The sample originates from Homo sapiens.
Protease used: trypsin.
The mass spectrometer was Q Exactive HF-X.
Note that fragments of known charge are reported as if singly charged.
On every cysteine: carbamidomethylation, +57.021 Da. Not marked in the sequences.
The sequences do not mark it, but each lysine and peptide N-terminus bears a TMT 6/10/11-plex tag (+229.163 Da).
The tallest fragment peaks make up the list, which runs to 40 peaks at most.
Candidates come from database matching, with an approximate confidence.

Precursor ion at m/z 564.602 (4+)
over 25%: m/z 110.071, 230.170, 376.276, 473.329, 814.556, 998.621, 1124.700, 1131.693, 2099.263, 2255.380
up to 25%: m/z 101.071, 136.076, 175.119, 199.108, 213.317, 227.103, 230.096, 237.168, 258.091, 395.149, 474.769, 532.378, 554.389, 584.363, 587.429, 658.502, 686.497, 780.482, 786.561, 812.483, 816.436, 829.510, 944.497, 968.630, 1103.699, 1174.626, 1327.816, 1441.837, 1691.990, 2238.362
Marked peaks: 101.071 is imm Q | 136.076 is imm Y | 175.119 is y1 | 230.170 is intact tag | 532.378 is y2 | 587.429 is b1 | 658.502 is a2 | 686.497 is b2 | 786.561 is a3 | 812.483 is y5-NH3 | 814.556 is b3 | 829.510 is y5 | 968.630 is b5 | 1103.699 is a6 | 1124.700 is y8 | 1131.693 is b6 | 1327.816 is b8 | 1441.837 is y11 | 2255.380 is p
Rank 1: KVQPGYPVVPAEKR
Assignment confidence: 99%
Elemental formula: C96[13C]12H178N23[15N]3O25
Theoretical neutral mass: 2254.3770 Da
Share of listed intensity explained: 56%
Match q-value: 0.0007
Observed mass: 2254.379 Da